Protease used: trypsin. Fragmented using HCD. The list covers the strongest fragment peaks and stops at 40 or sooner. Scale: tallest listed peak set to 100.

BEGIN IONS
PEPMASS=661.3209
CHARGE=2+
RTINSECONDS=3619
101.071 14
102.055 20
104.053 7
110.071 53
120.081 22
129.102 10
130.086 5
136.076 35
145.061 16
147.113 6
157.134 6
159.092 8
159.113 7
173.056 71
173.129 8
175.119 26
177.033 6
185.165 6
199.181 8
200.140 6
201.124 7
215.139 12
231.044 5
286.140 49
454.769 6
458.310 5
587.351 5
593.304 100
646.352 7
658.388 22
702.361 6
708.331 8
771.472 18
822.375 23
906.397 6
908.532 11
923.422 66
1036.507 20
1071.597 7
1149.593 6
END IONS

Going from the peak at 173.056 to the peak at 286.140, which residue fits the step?
That is a gap of 113.084, so it matches leucine or isoleucine (L/I) (residue mass 113.084).

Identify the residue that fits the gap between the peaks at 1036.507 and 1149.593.
The step is 113.086; leucine or isoleucine (L/I) has residue mass 113.084 and matches it.

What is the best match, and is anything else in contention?
* (+43.01)-ELLTNDPFSSR, 0.90

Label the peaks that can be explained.
- 102.055: Imm-E
- 120.081: Imm-F
- 145.061: a1
- 173.056: b1
- 175.119: y1
- 215.139: int(LT)
- 286.140: b2
- 593.304: y5
- 708.331: y6
- 822.375: y7
- 906.397: y8-NH3
- 923.422: y8
- 1036.507: y9
- 1149.593: y10

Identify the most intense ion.
m/z 593.304, ion y5, the last 5 residues (PFSSR), charge 1+.

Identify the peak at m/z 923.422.
For m/z 923.422, the assignment is y8: the last 8 residues (TNDPFSSR), charge 1+.

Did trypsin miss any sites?
No site was missed.